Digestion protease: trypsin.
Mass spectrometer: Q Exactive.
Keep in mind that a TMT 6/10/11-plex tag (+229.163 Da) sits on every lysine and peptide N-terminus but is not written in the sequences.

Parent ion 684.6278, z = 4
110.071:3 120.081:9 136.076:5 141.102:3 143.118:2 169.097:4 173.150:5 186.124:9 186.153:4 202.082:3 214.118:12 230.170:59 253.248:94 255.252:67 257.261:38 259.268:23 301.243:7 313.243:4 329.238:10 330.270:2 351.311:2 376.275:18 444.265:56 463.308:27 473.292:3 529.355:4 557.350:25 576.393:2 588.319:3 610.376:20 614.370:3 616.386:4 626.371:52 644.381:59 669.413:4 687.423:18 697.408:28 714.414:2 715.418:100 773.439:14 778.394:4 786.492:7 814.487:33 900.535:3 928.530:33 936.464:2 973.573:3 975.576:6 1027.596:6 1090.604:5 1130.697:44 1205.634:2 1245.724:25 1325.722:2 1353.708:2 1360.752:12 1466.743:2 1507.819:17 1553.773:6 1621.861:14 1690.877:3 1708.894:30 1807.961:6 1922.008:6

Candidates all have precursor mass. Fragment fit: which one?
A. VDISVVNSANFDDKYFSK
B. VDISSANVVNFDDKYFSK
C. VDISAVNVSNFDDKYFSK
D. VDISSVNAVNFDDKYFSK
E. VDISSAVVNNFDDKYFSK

Select C (VDISAVNVSNFDDKYFSK). Matches among the b and y ions: 13 for A, 13 for B, 20 for C, 13 for D and 13 for E.

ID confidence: firm
Fragment assignments:
mz,ion
120.08,immonium F
136.08,immonium Y
186.12,int VN-CO
202.08,int SN
214.12,int VN
230.17,intact tag
301.24,a1
329.24,b1
376.28,y1
444.27,b2
463.31,y2
473.29,int DK
529.36,a3
557.35,b3
588.32,int DDK
610.38,y3
616.39,a4
626.37,b4-H2O
644.38,b4
687.42,a5
697.41,b5-H2O
715.42,b5
773.44,y4
786.49,a6
814.49,b6
900.54,a7
928.53,b7
1027.60,b8
1130.70,y5
1245.72,y6
1360.75,y7
1507.82,y8
1621.86,y9
1690.88,y10-H2O
1708.89,y10
1807.96,y11
1922.01,y12